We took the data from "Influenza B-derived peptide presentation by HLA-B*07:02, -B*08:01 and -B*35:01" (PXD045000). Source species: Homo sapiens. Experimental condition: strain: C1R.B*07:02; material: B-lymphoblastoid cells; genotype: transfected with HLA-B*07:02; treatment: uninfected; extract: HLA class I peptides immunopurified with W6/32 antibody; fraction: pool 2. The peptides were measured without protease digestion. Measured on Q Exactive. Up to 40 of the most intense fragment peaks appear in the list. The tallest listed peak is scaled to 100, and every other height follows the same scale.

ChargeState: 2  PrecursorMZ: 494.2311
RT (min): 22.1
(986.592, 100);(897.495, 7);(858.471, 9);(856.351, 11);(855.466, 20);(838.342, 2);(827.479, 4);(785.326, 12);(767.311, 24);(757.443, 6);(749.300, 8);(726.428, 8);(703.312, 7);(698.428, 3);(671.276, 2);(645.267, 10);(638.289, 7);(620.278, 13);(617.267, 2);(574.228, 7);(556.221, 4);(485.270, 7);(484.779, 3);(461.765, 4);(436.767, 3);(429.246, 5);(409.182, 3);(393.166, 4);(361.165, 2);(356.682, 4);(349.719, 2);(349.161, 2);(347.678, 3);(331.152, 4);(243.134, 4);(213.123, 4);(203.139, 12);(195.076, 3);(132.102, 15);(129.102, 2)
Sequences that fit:
- NPHTSTM[+15.9949]AL, probability 0.99
Modified residues: oxidation on M7
Formula: C40H66N12O15S
Mass error: -1.5 ppm
Backbone bonds with an ion: 4 of 8
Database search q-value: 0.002
Precursor neutral mass: 986.448 Da
Residues whose order the peaks leave open: N1-H3, T4-T6
Fragment assignments:
(986.592, 100) "?";(897.495, 7) "?";(858.471, 9) "?";(856.351, 11) "?";(855.466, 20) "?";(838.342, 2) "b8-18";(827.479, 4) "?";(785.326, 12) "b7";(767.311, 24) "b7-18";(757.443, 6) "?";(749.300, 8) "?";(726.428, 8) "?";(703.312, 7) "?";(698.428, 3) "?";(671.276, 2) "int(PHTSTM[+15.9949])";(645.267, 10) "?";(638.289, 7) "b6";(620.278, 13) "b6-18";(617.267, 2) "?";(574.228, 7) "?";(556.221, 4) "?";(485.270, 7) "?";(484.779, 3) "?";(461.765, 4) "?";(436.767, 3) "?";(429.246, 5) "?";(409.182, 3) "?";(393.166, 4) "b7(2+)";(361.165, 2) "?";(356.682, 4) "?";(349.719, 2) "?";(349.161, 2) "b3";(347.678, 3) "?";(331.152, 4) "b3-18";(243.134, 4) "?";(213.123, 4) "?";(203.139, 12) "y2";(195.076, 3) "b2-17";(132.102, 15) "y1";(129.102, 2) "?"